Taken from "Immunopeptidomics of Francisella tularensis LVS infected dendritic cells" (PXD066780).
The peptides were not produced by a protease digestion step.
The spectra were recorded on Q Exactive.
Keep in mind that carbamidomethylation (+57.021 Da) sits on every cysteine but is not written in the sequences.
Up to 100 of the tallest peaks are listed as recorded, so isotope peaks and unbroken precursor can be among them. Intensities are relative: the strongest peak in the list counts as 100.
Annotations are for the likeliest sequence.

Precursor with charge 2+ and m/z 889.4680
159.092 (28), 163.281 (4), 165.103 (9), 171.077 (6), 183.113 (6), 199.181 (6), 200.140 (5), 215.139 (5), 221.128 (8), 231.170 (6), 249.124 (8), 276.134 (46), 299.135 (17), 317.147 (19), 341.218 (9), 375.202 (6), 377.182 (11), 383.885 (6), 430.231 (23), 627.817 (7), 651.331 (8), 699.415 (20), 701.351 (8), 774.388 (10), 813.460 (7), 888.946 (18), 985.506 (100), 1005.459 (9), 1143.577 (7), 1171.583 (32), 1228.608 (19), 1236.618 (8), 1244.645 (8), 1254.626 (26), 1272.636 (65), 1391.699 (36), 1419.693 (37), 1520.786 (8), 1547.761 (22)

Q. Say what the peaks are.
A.
b9+	985.506
b11+	1272.636
FQ internal	276.134
b12+	1419.693
a12+	1391.699
b10+	1171.583
imm(W)	159.092
b11-H2O+	1254.626
b4+	430.231
b13+	1547.761
b6+	699.415
b3+	317.147
b3-H2O+	299.135
TFQ internal	377.182
b13++	774.388
y3-H2O+	341.218
a11+	1244.645
b12-H2O++	701.351
TF-CO internal	221.128
TF internal	249.124
b7+	813.460
b11-H2O++	627.817
b2-H2O+	171.077
y2+	231.170
FQV internal	375.202

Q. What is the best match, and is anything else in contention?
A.
1. STQLIRNGDWTFQVL [confident, 99%]

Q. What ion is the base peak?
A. Peak m/z 985.506 -> b9+: the first 9 residues (STQLIRNGD), charge 1+.

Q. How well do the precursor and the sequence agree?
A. Error in ppm: +3.1 (calculated m/z 889.4652).

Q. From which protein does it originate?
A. H-2 class II histocompatibility antigen, A-D beta chain (H2-Ab1, P01921, Mus musculus), residues 172 to 186; the same sequence is also encoded elsewhere (other genes: 12).

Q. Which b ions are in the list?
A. b3, b4, b6, b7, b9, b10, b11, b12 and b13.